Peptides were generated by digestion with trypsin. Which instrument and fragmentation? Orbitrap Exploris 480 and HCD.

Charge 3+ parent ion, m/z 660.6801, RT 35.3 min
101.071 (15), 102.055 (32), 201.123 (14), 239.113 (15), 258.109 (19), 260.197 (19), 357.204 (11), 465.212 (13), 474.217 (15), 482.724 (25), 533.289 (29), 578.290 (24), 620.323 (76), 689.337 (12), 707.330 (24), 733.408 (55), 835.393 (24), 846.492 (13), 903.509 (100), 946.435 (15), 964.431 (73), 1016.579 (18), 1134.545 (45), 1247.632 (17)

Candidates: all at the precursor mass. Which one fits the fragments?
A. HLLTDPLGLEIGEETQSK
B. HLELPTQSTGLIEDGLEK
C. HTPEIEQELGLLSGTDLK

C; HTPEIEQELGLLSGTDLK. The b and y ions that match come to 0 for A, 0 for B and 16 for C.

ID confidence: 99%
Matched peaks: 101.071 [imm. Q] | 102.055 [imm. E] | 201.123 [internal LS] | 239.113 [b2] | 258.109 [internal EQ] | 260.197 [y2] | 465.212 [b4] | 474.217 [b8-NH3²⁺] | 482.724 [b8²⁺] | 533.289 [y5] | 578.290 [b5] | 620.323 [y6] | 689.337 [b6-H2O] | 707.330 [b6] | 733.408 [y7] | 835.393 [b7] | 846.492 [y8] | 903.509 [y9] | 946.435 [b8-H2O] | 964.431 [b8] | 1016.579 [y10] | 1134.545 [b10] | 1247.632 [b11]